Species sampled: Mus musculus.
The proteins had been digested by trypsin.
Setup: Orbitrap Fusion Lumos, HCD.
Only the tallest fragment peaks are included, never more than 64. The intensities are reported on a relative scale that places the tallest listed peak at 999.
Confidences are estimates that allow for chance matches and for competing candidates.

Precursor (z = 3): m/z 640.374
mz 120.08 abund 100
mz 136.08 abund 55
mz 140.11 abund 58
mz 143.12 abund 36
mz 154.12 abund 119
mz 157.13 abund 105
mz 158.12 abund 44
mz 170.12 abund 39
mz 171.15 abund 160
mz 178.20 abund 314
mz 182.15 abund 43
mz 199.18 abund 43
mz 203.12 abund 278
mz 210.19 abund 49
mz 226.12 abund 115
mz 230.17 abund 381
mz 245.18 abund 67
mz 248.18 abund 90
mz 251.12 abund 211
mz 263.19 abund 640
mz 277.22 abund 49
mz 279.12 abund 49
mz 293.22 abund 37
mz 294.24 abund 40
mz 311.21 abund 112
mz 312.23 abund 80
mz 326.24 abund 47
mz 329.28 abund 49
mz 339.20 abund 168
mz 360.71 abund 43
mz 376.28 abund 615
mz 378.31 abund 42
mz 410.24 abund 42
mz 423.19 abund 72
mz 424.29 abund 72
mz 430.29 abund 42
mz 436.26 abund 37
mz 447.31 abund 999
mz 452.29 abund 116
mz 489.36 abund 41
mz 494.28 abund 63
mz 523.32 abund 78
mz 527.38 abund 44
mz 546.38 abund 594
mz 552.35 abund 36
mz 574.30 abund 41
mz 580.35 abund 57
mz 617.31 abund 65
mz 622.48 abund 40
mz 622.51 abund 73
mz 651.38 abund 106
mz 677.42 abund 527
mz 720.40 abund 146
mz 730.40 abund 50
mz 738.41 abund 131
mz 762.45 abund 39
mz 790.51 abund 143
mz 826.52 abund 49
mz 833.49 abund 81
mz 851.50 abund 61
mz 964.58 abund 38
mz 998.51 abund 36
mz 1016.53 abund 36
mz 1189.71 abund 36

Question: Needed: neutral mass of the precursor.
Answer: 1918.100 Da; that is (m/z − 1.00728) times 3.

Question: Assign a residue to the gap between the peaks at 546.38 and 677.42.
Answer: Observed 131.04, residue mass 131.04, matched to methionine (M).

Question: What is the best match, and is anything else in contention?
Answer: FMPAGLIAGASLLMVAK[+229.1629] (prob. 0.99)

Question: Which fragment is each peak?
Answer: 120.08 is immonium F, 226.12 is internal PAG, 230.17 is intact tag, 251.12 is a(2), 279.12 is b(2), 339.20 is internal PAGL, 376.28 is y(1), 430.29 is y(2)-NH3, 447.31 is y(2), 452.29 is internal PAGLI, 523.32 is internal PAGLIA, 546.38 is y(3), 617.31 is b(6), 677.42 is y(4), 730.40 is b(7), 790.51 is y(5), 998.51 is b(11)-H2O, 1016.53 is b(11), 1189.71 is y(10)

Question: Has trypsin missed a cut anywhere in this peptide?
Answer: None present.

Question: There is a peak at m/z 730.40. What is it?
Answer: The ion observed at m/z 730.40 is b(7). It represents the first 7 residues (FMPAGLI), charge 1+.